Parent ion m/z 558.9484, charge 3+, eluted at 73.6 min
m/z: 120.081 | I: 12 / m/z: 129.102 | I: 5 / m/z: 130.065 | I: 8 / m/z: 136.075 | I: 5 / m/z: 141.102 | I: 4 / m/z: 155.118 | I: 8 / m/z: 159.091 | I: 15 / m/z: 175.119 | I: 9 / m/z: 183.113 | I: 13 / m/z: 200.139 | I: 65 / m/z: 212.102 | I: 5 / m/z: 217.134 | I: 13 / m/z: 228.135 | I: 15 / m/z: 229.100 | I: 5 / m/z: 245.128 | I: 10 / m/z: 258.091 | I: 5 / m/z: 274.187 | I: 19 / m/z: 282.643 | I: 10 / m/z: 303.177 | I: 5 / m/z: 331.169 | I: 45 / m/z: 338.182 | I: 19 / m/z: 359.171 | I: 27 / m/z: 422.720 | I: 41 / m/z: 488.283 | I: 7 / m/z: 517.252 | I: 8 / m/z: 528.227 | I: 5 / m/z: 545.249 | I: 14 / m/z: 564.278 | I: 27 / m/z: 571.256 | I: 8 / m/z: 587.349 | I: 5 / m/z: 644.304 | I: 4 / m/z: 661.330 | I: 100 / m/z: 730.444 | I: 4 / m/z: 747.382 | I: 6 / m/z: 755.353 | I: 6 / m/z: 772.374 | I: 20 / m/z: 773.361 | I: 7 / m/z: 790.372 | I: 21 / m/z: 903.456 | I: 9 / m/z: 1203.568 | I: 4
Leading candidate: NLPFNWLEPPEYR - confident, 99%
Modifications: none | Chemical formula: C80H111N19O21 | Mass error: +1.9 ppm | Bond coverage: 7 of 12 | Protein: Uncharacterized protein (PSYICH_LOCUS10994, A0A9P0D3R4) | Measured neutral mass: 1673.823 Da | Order taken from the database: N1-L2, P3-W6, P10-E11
Fragment ions: 120.081 immonium F, 136.075 immonium Y, 159.091 immonium W, 175.119 y1, 200.139 a2, 217.134 PF-CO internal, 228.135 b2, 245.128 PF internal, 282.643 y4²⁺, 331.169 y5²⁺, 338.182 y2, 359.171 PFN internal, 545.249 PFNW internal, 564.278 y4, 644.304 y5-NH3, 661.330 y5, 755.353 b6-NH3, 772.374 b6, 790.372 y6, 903.456 y7

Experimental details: Origin (species): Psylliodes chrysocephalus. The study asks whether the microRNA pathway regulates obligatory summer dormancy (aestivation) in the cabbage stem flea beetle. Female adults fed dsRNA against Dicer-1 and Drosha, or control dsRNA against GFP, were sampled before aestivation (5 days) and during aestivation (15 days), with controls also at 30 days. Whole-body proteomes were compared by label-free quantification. Sample conditions: material: whole body, adult females (pool of 4). The proteins underwent trypsin digestion. The measurements used Q Exactive as the mass spectrometer and HCD for fragmentation.